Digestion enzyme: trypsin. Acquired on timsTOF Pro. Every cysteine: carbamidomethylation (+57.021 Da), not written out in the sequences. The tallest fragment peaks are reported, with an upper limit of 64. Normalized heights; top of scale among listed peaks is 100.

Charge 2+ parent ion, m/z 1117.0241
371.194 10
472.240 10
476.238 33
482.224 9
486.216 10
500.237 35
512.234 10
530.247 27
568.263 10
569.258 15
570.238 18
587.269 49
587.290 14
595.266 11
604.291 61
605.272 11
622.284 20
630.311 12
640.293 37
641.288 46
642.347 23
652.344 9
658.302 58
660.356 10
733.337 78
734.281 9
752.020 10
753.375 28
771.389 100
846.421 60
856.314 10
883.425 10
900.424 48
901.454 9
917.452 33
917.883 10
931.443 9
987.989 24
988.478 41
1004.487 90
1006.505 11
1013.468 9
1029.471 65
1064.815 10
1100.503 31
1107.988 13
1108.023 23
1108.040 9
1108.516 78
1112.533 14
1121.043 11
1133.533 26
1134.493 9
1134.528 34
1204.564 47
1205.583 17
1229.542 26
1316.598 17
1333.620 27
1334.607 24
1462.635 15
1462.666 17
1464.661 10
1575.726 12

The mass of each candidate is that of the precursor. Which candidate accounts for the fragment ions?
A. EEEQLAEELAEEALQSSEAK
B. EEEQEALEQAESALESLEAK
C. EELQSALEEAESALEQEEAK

C, namely EELQSALEEAESALEQEEAK. Matched b and y fragment ions: 1 for A, 1 for B and 22 for C.

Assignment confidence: 0.99
Peak annotations:
476.238  y4
604.291  y5
733.337  y6
846.421  y7
917.452  y8
1004.487  y9
1133.533  y10
1204.564  y11
1333.620  y12
1462.666  y13
1575.726  y14
931.443  y17++
987.989  y18++
500.237  b4
587.269  b5
658.302  b6
771.389  b7
900.424  b8
1029.471  b9
1100.503  b10
1229.542  b11
1316.598  b12
482.224  b4-H2O
569.258  b5-H2O
570.238  b5-NH3
640.293  b6-H2O
641.288  b6-NH3
753.375  b7-H2O
472.240  a4
630.311  a6
1108.023  precursor-H2O++
1108.516  precursor-NH3++
371.194  internal-ELQ
1134.528  y10 isotope